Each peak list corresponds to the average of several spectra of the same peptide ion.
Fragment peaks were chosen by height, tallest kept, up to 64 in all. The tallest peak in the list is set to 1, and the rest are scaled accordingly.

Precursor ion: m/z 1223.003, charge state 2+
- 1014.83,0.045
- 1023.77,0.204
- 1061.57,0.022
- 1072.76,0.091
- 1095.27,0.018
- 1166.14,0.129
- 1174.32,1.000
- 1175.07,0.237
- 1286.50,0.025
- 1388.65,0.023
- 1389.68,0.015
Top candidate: WDAPDDELDNDNS(ph)SARLFER
ID confidence: long shot
Other candidates: WDAPDDELDNDNSS(ph)ARLFER (long shot)
The peaks do not settle the modification site.
Fragment matches (best match):
- 1014.83,0.045 (?)
- 1023.77,0.204 (y(18)-H3PO4++)
- 1061.57,0.022 (y(9)-H3PO4)
- 1072.76,0.091 (y(18)++)
- 1095.27,0.018 (?)
- 1166.14,0.129 (?)
- 1174.32,1.000 (precursor-H3PO4++)
- 1175.07,0.237 (?)
- 1286.50,0.025 (b(11))
- 1388.65,0.023 (y(11))
- 1389.68,0.015 (y(11) iso1)

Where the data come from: Sample origin: Plasmodium falciparum. Fragmentation method: CID. The fragment scans are low resolution (about ±0.5 m/z).